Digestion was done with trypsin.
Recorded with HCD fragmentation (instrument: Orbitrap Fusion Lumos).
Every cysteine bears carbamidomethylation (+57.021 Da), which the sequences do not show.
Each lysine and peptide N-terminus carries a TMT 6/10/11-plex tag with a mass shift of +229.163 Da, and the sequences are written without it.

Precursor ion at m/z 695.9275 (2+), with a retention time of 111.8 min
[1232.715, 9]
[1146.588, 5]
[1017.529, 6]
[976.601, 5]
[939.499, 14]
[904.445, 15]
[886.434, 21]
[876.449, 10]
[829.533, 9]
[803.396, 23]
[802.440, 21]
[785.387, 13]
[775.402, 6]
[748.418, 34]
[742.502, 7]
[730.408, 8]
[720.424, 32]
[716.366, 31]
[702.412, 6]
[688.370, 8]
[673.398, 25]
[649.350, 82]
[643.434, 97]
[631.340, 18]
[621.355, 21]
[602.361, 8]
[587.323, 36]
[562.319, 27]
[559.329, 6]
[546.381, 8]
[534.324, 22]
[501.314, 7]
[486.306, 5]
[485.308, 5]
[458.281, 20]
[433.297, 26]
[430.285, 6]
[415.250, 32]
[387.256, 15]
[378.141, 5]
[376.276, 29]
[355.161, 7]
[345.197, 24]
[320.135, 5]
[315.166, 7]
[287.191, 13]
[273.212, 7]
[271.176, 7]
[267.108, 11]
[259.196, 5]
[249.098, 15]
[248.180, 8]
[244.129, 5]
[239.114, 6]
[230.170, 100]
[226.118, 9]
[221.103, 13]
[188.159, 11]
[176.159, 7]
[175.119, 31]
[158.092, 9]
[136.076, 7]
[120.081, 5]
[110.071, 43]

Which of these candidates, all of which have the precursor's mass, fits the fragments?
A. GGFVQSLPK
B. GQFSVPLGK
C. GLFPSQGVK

Option B.

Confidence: almost certain
Annotated peaks: {"376.276": "y1+ +K", "433.297": "y2+ +G", "546.381": "y3+ +L", "643.434": "y4+ +P", "742.502": "y5+ +V", "829.533": "y6+ +S", "976.601": "y7+ +F", "287.191": "b1+ +G", "415.250": "b2+ +Q", "562.319": "b3+ +F", "649.350": "b4+ +S", "748.418": "b5+ +V", "631.340": "b4-H2O+", "730.408": "b5-H2O+", "259.196": "a1+", "387.256": "a2+", "534.324": "a3+", "621.355": "a4+", "720.424": "a5+", "120.081": "immonium F", "230.170": "tag ion"}